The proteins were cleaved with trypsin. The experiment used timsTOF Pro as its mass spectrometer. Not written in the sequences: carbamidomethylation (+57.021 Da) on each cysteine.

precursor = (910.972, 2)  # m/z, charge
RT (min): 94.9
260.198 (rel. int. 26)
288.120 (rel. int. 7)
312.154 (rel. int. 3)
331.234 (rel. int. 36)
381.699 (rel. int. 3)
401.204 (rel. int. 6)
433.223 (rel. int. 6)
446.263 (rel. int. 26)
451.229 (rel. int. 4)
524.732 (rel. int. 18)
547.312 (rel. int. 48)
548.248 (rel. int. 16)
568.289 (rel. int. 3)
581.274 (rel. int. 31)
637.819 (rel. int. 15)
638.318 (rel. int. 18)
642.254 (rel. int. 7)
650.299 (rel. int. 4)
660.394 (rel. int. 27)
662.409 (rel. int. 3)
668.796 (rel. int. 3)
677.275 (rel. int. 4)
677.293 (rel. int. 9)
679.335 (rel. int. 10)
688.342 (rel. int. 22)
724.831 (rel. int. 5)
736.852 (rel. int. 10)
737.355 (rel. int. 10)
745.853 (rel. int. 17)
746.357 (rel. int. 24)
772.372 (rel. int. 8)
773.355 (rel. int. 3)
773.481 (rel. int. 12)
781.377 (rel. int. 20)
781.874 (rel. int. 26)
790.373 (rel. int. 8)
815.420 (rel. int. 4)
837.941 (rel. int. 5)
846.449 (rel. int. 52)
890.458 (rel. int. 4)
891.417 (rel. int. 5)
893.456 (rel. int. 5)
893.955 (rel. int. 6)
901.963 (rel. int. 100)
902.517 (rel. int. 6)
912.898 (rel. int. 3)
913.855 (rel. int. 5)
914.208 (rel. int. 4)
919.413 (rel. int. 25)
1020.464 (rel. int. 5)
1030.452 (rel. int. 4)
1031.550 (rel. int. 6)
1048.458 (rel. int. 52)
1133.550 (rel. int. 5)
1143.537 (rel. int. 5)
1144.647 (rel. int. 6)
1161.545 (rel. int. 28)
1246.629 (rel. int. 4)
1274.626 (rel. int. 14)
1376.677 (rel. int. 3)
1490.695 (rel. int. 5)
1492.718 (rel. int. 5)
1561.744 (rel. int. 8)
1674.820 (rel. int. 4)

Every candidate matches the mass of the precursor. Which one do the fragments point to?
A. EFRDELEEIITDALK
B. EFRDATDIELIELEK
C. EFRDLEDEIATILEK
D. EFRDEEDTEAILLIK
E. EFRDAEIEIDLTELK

Which one? A, EFRDELEEIITDALK. In terms of matched b and y ions, the counts are 27 for A, 4 for B, 6 for C, 10 for D and 7 for E.

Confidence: 0.99
Peak labels: 260.20 -> y2, 288.12 -> internal TDA, 331.23 -> y3, 401.20 -> internal ITDA, 433.22 -> b3, 446.26 -> y4, 524.73 -> b8(2+), 547.31 -> y5, 548.25 -> b4, 581.27 -> b9(2+), 637.82 -> b10(2+), 638.32 -> b10(2+) M+1, 660.39 -> y6, 677.29 -> b5, 679.34 -> b11-H2O(2+), 688.34 -> b11(2+), 736.85 -> b12-H2O(2+), 737.36 -> b12-H2O(2+) M+1, 745.85 -> b12(2+), 746.36 -> b12(2+) M+1, 772.37 -> b6-H2O, 773.36 -> b6-NH3, 773.48 -> y7, 781.38 -> b13(2+), 781.87 -> b13(2+) M+1, 790.37 -> b6, 837.94 -> y14-NH3(2+), 846.45 -> y14(2+), 891.42 -> a7, 901.96 -> p-H2O(2+), 902.52 -> y8, 919.41 -> b7, 1020.46 -> a8, 1030.45 -> b8-H2O, 1031.55 -> y9, 1048.46 -> b8, 1133.55 -> a9, 1143.54 -> b9-H2O, 1144.65 -> y10, 1161.55 -> b9, 1246.63 -> a10, 1274.63 -> b10, 1490.70 -> b12, 1561.74 -> b13, 1674.82 -> b14